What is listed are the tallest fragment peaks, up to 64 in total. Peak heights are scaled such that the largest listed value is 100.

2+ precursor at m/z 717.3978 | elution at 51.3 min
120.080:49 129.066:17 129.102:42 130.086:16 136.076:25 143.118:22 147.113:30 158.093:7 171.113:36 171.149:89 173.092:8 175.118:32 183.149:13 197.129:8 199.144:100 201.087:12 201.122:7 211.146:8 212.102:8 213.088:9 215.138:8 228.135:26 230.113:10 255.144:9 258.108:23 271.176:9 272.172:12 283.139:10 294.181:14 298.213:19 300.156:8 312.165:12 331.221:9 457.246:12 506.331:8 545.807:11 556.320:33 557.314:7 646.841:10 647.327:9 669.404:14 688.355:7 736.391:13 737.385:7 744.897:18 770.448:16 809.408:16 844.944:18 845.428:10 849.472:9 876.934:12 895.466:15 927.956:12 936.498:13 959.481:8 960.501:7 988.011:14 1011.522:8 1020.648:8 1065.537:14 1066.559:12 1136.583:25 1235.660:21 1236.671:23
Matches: {"VVVAESLDDIVFK": 0.99}
Mods: none
Monoisotopic mass: 1432.7813 Da
Bonds covered: 9 of 12
Neutral mass: 1432.781 Da
Fragment ions: 199.14: b2+; 171.15: a2+; 120.08: imm. F; 129.10: y1-H2O+; 147.11: y1+; 1136.58: y10+; 1236.67: y11+ M+1; 1235.66: y11+; 298.21: b3+; 130.09: y1-NH3+; 1065.54: y9+; 294.18: y2+; 736.39: y6+; 936.50: y8+; 849.47: y7+; 300.16: internal-VAE; 506.33: y4+

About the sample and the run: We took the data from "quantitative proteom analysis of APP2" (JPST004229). Sample organism: Arabidopsis thaliana. Digestion protease: trypsin. Spectra from Orbitrap Exploris 480, fragmentation method HCD.